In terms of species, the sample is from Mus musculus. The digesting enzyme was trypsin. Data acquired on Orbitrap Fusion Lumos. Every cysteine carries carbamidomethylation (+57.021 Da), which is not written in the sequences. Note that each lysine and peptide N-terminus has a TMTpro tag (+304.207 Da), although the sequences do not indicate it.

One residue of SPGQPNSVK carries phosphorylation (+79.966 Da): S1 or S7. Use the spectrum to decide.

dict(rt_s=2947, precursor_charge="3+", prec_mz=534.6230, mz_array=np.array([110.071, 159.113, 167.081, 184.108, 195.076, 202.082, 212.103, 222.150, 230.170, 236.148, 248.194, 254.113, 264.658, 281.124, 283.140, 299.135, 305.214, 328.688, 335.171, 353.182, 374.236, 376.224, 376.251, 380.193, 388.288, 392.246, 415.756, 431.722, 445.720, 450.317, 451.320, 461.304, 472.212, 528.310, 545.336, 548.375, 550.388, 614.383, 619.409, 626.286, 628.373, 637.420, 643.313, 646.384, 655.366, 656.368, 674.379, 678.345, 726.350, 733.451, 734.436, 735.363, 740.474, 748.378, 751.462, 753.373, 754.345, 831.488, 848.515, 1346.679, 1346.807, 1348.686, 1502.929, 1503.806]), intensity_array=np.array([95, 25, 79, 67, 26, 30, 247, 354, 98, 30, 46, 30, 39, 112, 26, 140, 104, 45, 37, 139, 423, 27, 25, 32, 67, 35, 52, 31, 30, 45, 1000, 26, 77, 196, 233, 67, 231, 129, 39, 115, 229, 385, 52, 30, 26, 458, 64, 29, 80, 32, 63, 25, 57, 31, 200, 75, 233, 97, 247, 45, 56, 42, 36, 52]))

ion(s): y3+ at 637.420, b4+ at 754.345 and y5+ at 848.515 | fits: S1 | does not fit: S7. The answer is S1, corresponding to S[+79.9663]PGQPNSVK.

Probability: 0.99
Fragment ions: 184.108 [internal-PN-CO] | 202.082 [internal-NS] | 212.103 [internal-PN] | 281.124 [internal-PNS-H2O] | 283.140 [internal-PGQ] | 299.135 [internal-PNS] | 305.214 [tag ion] | 380.193 [internal-PGQP] | 415.756 [y5-H2O++] | 451.320 [y1+] | 472.212 [b1+] | 528.310 [b3-H3PO4+] | 550.388 [y2+] | 619.409 [y3-H2O+] | 626.286 [b3+] | 637.420 [y3+] | 656.368 [b4-H3PO4+] | 726.350 [a4+] | 733.451 [y4-H2O+] | 734.436 [y4-NH3+] | 751.462 [y4+] | 754.345 [b4+] | 831.488 [y5-NH3+] | 848.515 [y5+]